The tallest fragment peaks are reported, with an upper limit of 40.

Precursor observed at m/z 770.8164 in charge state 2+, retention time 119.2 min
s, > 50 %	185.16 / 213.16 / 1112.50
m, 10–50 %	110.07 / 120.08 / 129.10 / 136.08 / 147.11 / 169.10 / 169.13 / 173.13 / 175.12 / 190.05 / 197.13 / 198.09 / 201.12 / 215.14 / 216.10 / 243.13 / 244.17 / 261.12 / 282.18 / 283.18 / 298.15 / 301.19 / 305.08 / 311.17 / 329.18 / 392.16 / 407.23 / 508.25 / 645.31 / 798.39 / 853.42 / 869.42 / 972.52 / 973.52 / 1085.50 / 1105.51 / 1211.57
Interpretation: (ac)-M(ox)DMDMTLHFGER
Certainty: high, 98%
Molecular formula: C63H97N17O22S3
Monoisotopic mass: 1539.6156 Da
Precursor error: +1.7 ppm
Source protein: Copper transport protein (CELE_F31E8.4, Q19936)
Ion assignments:
Imm-H	110.07
Imm-F	120.08
y1	175.12
b1	190.05
b2	305.08
y4	508.25
y5	645.31
y9	1105.51
Looks chimeric with: LVLETDAPYMYPK (2+), giving y1 147.11, b2 213.16, y2 244.17, y3 407.23, y6 798.39, y7 869.42, y9 1085.50

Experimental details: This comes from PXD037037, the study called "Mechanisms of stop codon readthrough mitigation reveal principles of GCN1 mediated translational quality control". The study's record names Caenorhabditis elegans and Homo sapiens. Digestion enzyme: trypsin. Setup: Q Exactive HF, HCD.